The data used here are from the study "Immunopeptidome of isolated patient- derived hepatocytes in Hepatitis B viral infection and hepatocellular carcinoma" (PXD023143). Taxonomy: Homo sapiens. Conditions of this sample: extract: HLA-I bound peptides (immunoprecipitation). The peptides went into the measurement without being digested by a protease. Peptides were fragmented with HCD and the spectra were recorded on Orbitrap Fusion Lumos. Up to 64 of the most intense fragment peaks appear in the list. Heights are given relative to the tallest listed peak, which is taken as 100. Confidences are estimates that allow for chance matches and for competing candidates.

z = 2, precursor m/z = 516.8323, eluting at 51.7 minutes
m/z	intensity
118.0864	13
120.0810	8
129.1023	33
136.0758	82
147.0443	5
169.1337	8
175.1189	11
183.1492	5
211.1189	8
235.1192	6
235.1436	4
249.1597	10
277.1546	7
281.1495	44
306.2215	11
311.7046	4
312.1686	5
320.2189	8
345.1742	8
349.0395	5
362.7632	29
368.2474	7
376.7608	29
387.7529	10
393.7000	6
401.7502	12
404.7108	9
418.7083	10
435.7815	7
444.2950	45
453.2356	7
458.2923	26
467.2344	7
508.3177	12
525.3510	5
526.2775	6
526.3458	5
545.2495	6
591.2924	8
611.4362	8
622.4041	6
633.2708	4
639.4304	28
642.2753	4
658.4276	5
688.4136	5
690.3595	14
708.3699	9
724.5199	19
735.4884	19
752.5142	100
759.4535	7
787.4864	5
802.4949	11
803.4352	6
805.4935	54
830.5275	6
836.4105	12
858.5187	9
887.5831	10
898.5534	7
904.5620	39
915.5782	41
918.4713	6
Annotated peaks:
118.0864  y1
281.1495  y2
805.4935  y7
904.5620  y8
526.3458  b5
639.4304  b6
320.2189  b6++
752.5142  b7
376.7608  b7++
915.5782  b8
458.2923  b8++
622.4041  b6-NH3
311.7046  b6-NH3++
735.4884  b7-NH3
368.2474  b7-NH3++
898.5534  b8-NH3
611.4362  a6
724.5199  a7
887.5831  a8
508.3177  prec-NH3++
249.1597  internal LY-CO
277.1546  internal LY
136.0758  imm(Y)
Putative peptide: KVARAILYV
Match probability: 99%
Mods: none
Molecular formula: C49H85N13O11
Calculated monoisotopic mass: 1031.6492 Da
Precursor error: +0.9 ppm
Share of listed intensity explained: 60%
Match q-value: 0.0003
Protein match: Striatin-interacting protein 1 (STRIP1, Q5VSL9)
Location: 143-151
Protein's organism: Homo sapiens
Measured neutral mass: 1031.650 Da